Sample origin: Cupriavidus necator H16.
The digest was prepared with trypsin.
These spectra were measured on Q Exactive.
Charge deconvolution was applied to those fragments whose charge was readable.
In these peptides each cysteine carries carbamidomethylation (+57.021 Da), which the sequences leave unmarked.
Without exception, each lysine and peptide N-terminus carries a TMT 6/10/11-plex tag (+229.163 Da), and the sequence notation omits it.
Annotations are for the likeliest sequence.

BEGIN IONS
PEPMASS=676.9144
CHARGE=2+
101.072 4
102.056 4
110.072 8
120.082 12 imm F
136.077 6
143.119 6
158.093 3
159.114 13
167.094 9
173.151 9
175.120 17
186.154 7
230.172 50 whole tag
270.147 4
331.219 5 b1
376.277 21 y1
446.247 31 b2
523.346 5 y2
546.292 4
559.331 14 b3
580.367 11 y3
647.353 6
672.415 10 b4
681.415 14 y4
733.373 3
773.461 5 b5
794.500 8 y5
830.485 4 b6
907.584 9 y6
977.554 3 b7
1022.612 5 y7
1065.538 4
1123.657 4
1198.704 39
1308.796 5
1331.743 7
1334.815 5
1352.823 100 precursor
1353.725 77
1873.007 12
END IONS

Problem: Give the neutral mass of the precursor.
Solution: Multiplying (m/z − 1.00728) by 2 gives a neutral mass of 1351.814 Da.

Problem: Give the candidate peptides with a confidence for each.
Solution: {"TDLLTGFK": 0.99}

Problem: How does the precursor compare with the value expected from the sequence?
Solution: The expected m/z is 676.9131, making the error +1.9 ppm.